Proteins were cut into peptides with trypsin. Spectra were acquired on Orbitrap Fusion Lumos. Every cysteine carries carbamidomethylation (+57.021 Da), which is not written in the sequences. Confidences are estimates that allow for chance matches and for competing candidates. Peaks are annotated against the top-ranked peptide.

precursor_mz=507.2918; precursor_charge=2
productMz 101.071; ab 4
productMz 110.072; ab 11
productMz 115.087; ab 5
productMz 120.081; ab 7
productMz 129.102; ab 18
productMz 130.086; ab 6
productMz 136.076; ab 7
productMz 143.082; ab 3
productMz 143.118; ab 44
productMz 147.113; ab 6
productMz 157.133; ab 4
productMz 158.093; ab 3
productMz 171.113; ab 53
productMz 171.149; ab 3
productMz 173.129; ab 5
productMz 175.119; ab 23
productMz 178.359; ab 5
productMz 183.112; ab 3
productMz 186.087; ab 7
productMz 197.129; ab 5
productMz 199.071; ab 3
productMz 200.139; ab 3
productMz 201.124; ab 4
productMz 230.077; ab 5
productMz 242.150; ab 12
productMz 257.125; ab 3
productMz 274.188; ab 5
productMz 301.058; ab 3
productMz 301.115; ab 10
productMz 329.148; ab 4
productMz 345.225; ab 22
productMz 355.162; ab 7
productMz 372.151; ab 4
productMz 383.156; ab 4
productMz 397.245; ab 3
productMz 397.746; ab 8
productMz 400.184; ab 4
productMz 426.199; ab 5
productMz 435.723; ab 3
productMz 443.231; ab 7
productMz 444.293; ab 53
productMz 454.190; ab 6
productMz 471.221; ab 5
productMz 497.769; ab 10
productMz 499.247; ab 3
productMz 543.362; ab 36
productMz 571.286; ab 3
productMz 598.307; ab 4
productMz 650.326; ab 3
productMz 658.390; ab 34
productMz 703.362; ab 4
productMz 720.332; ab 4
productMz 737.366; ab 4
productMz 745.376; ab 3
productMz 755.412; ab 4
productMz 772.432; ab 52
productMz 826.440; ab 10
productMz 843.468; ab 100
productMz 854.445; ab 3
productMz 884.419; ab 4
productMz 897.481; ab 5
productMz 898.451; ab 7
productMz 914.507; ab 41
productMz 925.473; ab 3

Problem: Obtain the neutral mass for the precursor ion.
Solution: The neutral mass is 1012.569 Da, from (m/z − 1.00728) × 2.

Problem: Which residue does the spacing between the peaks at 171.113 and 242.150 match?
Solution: Peak-to-peak difference 71.037; matches alanine (A), residue mass 71.037.

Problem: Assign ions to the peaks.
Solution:
175.12  y1+ +R
274.19  y2+ +V
345.23  y3+ +A
444.29  y4+ +V
543.36  y5+ +V
658.39  y6+ +D
772.43  y7+ +N
843.47  y8+ +A
914.51  y9+ +A
171.11  b2+ +VA
242.15  b3+ +A
471.22  b5+ +ND
158.09  y1-NH3+
755.41  y7-NH3+
826.44  y8-NH3+
897.48  y9-NH3+
454.19  b5-NH3+
143.12  a2+
115.09  AA-CO internal
143.08  AA internal
186.09  AN internal
230.08  ND internal
257.13  AAN internal
301.12  AND internal
329.15  NDV internal
372.15  AAND internal
400.18  ANDV internal

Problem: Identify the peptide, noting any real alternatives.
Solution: VAANDVVAVR
ID confidence: near certain, 99%

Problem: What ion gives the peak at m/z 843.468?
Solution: The annotation at m/z 843.468 is y8+, which stands for the last 8 residues (ANDVVAVR), charge 1+.

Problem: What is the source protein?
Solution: Small ribosomal subunit protein uS4 (rpsD, Q9KP07), residues 137 to 146.